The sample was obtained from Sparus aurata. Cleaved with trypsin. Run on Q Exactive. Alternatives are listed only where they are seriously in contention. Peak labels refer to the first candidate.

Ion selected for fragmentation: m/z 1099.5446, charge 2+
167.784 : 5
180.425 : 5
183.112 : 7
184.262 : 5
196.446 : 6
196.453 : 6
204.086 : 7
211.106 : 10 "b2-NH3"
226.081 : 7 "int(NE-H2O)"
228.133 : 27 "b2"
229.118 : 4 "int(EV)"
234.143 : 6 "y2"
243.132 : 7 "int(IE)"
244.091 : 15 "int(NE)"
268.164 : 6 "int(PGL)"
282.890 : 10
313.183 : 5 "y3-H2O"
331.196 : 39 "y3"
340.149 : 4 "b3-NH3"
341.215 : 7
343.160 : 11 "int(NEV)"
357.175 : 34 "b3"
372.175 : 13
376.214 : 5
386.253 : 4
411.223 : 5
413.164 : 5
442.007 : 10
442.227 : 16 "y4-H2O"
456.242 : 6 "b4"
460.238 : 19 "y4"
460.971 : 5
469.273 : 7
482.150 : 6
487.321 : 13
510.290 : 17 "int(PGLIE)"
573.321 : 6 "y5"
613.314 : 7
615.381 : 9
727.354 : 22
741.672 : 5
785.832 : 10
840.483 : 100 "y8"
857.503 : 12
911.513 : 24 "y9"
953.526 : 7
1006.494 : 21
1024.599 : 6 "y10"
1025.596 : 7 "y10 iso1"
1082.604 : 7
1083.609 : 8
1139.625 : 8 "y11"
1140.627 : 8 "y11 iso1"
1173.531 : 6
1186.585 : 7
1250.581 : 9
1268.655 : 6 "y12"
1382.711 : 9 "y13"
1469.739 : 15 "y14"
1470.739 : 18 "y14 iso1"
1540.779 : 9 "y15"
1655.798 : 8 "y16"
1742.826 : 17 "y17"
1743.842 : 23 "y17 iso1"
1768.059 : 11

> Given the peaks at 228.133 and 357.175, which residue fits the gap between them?
Here the gap is 129.042, a match for glutamate (E) with its residue mass of 129.043.

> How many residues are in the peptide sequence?
The peptide is 21 residues long.

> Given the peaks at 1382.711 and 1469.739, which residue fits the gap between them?
Observed difference: 87.028. Matching residue: serine (S). Residue mass: 87.032.

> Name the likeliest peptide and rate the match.
#1 LNEVSDASNEDLAPGLIEPSK, probability 0.99

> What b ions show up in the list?
b2, b3 and b4.

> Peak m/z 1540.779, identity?
m/z 1540.779 represents y15, namely the last 15 residues (ASNEDLAPGLIEPSK), charge 1+.

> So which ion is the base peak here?
You are looking at y8 at m/z 840.483, which corresponds to the last 8 residues (PGLIEPSK), charge 1+.